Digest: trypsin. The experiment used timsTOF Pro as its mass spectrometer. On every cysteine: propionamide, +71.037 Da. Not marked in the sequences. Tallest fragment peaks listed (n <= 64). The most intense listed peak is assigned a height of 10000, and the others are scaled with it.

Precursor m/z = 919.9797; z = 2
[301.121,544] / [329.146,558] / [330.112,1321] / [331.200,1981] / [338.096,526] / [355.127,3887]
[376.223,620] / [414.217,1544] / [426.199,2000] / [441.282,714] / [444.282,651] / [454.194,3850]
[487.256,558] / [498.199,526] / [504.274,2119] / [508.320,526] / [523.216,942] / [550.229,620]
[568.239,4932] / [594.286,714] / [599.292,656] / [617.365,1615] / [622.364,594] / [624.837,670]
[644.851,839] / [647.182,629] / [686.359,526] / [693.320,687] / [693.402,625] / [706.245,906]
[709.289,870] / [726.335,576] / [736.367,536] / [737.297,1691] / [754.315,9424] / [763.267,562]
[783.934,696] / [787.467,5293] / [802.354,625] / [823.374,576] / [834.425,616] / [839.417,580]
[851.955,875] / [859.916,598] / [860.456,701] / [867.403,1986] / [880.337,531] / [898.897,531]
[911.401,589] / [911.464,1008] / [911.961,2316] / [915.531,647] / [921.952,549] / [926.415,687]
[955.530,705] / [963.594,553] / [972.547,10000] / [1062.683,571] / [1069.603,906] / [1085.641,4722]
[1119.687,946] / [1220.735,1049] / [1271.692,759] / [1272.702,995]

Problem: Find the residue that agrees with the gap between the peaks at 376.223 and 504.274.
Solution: The gap is 128.051, which matches glutamine (Q), residue mass 128.059.

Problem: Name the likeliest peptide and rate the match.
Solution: (pyro)-QQDVNWLGQGLIQSAAK - 0.99

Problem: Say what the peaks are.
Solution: 329.146: internal DVN | 338.096: b3-NH3 | 355.127: b3 | 376.223: y4 | 414.217: internal NWL | 426.199: a4 | 454.194: b4 | 487.256: y5-NH3 | 504.274: y5 | 550.229: b5-H2O | 568.239: b5 | 617.365: y6 | 737.297: b6-NH3 | 754.315: b6 | 787.467: y8 | 867.403: b7 | 911.464: precursor-NH3(2+) | 915.531: y9 | 955.530: y10-NH3 | 972.547: y10 | 1085.641: y11 | 1271.692: y12 | 1272.702: y12 isotope

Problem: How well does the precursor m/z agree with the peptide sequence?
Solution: theoretical_mz=919.9734; error=+6.8 ppm.

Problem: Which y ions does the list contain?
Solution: y4, y5, y6, y8, y9, y10, y11 and y12.

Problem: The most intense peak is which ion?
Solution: m/z 972.547 is due to y10, that is, the last 10 residues (GQGLIQSAAK), charge 1+.